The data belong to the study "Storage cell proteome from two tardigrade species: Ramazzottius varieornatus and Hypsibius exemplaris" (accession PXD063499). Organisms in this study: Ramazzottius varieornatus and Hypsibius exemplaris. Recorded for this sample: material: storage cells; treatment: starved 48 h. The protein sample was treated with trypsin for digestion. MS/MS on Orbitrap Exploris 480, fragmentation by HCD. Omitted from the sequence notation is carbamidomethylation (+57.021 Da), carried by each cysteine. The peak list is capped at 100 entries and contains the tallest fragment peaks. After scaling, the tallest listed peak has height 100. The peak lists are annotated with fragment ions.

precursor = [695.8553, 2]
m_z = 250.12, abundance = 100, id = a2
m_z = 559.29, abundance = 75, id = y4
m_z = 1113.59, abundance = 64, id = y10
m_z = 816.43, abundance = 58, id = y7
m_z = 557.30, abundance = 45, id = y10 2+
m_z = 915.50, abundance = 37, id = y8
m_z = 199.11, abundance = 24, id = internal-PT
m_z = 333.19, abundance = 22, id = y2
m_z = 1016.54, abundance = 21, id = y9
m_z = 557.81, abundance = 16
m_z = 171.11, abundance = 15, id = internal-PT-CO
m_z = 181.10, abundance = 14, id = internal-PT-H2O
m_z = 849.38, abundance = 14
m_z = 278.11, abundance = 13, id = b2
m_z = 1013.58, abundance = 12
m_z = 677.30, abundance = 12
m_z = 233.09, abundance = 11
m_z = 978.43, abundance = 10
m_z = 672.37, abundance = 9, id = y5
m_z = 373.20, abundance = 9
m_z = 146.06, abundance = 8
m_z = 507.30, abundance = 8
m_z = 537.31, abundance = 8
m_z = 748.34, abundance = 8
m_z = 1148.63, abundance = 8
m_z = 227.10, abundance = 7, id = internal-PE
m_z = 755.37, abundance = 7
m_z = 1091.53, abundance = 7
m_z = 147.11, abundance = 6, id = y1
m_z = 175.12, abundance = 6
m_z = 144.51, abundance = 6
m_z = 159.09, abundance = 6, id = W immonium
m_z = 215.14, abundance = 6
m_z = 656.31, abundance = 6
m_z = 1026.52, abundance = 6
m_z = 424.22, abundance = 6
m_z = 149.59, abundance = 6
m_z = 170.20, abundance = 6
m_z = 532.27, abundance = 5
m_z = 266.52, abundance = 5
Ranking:
1. NYPTVGSIPEWK 99%
Chemical formula: C65H95N15O19; Protein: Uncharacterized protein (RvY_14811-1, A0A1D1VWA5); Organism: Ramazzottius varieornatus; Observed mass: 1389.696 Da; Termini: one end was not made by the enzyme; Residues whose order the peaks leave open: N1-Y2, G6-S7, P9-E10